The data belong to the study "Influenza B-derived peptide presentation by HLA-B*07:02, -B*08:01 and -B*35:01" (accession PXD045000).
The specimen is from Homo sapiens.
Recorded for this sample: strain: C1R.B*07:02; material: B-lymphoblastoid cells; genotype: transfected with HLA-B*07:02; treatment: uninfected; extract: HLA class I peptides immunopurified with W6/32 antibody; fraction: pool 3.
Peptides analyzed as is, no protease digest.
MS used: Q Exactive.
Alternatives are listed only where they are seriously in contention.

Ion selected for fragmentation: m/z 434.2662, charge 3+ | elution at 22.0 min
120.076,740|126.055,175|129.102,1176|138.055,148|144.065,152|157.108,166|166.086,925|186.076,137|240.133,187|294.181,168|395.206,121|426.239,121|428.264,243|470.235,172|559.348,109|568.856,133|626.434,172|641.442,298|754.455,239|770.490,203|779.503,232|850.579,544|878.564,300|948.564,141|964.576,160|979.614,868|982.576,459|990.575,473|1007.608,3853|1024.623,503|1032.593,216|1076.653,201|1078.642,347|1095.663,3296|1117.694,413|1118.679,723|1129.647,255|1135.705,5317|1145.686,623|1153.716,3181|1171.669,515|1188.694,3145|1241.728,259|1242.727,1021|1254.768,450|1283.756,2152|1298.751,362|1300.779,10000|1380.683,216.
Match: RPRLKQVEKF - 90%
Error: -0.6 ppm
Share of listed intensity explained: 51%
Backbone bonds with an ion: 4 of 9
Taxon: Homo sapiens
Order not shown by the fragments: R1-Q6
Identified fragments: {"166.086": "y1", "294.181": "y2", "779.503": "b6", "878.564": "b7", "1007.608": "b8", "1135.705": "b9", "990.575": "b8-17", "1117.694": "b9-18", "1118.679": "b9-17", "559.348": "b9-18^2", "979.614": "a8", "428.264": "precursor-18^3", "1300.779": "precursor"}